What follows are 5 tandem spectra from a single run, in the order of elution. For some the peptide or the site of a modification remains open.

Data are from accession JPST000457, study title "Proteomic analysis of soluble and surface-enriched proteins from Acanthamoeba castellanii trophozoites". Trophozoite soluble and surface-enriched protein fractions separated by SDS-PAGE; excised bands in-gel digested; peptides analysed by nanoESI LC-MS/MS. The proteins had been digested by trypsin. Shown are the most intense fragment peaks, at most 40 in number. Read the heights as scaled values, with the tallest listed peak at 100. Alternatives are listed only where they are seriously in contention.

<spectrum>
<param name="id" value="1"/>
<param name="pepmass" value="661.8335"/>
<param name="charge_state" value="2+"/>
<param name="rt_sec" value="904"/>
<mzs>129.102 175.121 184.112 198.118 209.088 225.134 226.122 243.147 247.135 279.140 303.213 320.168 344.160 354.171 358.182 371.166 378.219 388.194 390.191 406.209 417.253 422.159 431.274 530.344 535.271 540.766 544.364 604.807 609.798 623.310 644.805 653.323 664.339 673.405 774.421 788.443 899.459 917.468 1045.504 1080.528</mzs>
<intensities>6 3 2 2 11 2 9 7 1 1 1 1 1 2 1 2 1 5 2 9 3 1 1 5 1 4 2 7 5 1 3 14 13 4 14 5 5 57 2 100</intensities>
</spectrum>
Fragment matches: y1 +R 175.121 | y2 +K 303.213 | y3 +N 417.253 | y4 +I 530.344 | y6 +DE 774.421 | y7 +E[Methyl] 917.468 | y8 +Y 1080.528 | y8 2+ 540.766 | y9 2+ +K 604.807 | b2 +NK 243.147 | b3 +Y 406.209 | y7-H2O 899.459 | b2-H2O 225.134 | b2-NH3 226.122 | b3-H2O 388.194 | a3 378.219 | parent-NH3 2+ 653.323
Best hit: NKYE[Methyl]DEINKR
Estimated probability: 0.65
Other possibilities: NKYEDE[Methyl]INKR (confidence 0.25)
Positional isomers that this scan does not fully resolve.
Observed mass: 1321.652 Da

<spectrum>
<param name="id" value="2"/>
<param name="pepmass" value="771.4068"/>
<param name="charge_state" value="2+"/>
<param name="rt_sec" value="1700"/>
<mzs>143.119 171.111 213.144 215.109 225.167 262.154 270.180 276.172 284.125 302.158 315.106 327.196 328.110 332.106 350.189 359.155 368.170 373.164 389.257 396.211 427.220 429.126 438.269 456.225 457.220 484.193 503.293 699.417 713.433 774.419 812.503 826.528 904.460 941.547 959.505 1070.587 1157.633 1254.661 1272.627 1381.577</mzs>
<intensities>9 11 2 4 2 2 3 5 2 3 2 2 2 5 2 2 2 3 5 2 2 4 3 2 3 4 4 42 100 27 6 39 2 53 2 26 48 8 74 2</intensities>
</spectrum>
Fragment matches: y3 +ISR[Methyl] 389.257 | y4 +N 503.293 | y6 +PL 713.433 | y7 +L 826.528 | y8 +D 941.547 | y9 +E 1070.587 | y10 +S 1157.633 | y11 +D 1272.627 | b2 +GI 171.111 | b3 +V 270.180 | a2 143.119 | LPLN internal 438.269
Best hit: GIVDSEDLPLNISR[Methyl]
Estimated probability: 0.85
Monoisotopic mass: 1540.8097 Da
Explained intensity: 72%
Observed mass: 1540.799 Da

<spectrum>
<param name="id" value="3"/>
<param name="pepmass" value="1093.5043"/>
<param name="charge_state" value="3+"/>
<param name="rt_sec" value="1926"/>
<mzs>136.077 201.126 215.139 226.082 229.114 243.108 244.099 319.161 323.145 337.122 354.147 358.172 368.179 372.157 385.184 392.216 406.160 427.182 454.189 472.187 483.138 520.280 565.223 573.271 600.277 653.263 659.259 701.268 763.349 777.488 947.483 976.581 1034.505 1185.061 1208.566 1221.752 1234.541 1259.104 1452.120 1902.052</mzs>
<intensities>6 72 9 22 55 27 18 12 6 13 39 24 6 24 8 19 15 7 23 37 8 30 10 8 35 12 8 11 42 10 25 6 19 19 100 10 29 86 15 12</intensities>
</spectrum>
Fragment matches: y4 392.216 | y5 +Q 520.280 | y9 947.483 | y10 +S 1034.505 | y12 +SS 1208.566 | b2 +DI 229.114 | b10 1234.541 | y22-H2O 2+ 1185.061 | b4-H2O 454.189 | a2 201.126 | IT internal 215.139 | NQ internal 243.108 | imm Y 136.077
Best hit: DIENQYETQITQIEHEVSSSGQE[Methyl]VQSSAK
Estimated probability: 0.35
Observed mass: 3277.491 Da

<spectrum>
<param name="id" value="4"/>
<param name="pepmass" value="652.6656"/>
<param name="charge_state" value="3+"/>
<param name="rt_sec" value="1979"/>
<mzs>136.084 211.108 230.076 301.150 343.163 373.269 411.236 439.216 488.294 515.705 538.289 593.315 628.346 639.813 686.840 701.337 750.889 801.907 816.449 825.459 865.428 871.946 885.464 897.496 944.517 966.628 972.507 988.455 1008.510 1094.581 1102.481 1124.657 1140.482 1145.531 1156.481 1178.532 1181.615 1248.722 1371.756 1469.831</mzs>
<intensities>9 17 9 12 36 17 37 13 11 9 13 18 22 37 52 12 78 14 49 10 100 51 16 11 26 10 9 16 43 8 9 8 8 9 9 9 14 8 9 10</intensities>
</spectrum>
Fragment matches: y7 816.449 | y8 +Q 944.517 | y13 2+ 750.889 | b3 +LND 343.163 | b2-NH3 211.108 | b4-NH3 439.216
Best hit: LNDLEDALQQAKE[Methyl]DLAR
Estimated probability: 0.20
Other possibilities: LNDLEDALQQAKED[Methyl]LAR (confidence 0.10)
Positional isomers that this scan does not fully resolve.
Observed mass: 1954.975 Da

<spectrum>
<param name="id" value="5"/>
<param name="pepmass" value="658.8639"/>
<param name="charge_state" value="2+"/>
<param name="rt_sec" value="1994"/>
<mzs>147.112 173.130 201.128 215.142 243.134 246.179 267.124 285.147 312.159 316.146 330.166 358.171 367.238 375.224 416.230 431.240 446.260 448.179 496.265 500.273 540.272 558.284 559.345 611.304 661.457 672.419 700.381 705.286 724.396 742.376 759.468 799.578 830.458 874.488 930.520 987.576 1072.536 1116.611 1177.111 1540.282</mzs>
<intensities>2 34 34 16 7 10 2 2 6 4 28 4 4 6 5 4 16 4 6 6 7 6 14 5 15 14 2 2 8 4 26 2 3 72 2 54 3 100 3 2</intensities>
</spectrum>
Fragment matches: none made
Best hit: unidentified
Observed mass: 1315.713 Da